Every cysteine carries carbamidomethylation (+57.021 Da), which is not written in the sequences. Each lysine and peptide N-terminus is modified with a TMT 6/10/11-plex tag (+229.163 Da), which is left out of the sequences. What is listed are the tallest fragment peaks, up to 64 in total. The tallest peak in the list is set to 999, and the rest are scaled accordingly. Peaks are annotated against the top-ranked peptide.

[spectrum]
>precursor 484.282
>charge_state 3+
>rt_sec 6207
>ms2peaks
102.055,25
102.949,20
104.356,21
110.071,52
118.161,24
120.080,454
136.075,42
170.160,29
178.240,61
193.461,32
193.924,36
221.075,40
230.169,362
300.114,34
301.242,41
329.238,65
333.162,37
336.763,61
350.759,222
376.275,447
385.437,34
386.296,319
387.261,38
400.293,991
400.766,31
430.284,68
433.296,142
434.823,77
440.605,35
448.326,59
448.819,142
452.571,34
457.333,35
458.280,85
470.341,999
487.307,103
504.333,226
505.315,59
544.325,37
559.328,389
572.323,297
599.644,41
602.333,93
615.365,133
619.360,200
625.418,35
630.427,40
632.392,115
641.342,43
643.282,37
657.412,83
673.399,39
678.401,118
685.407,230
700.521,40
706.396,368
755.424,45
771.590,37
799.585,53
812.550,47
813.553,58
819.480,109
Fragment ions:
- 102.055: E immonium
- 120.080: F immonium
- 230.169: whole tag
- 301.242: a1
- 329.238: b1
- 376.275: y1
- 430.284: a2
- 458.280: b2
- 487.307: y2-H2O
- 505.315: y2
- 544.325: a3
- 572.323: b3
- 602.333: y3-NH3
- 619.360: y3
- 657.412: a4
- 685.407: b4
Candidate sequences:
- VENLFNEK: firm, 99%
Modifications: only the fixed ones
Calculated mass: 1449.8233 Da
Share of listed intensity explained: 32%
Cleavages seen: 7 of 7
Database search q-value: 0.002
Species: Felis catus
Neutral mass: 1449.824 Da
Order taken from the database: none

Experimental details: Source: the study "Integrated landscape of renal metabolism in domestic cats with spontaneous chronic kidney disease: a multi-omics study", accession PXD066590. Species of origin: Felis catus. Sample details: material: kidney medulla. Enzyme: trypsin. Spectra from Orbitrap Fusion Lumos.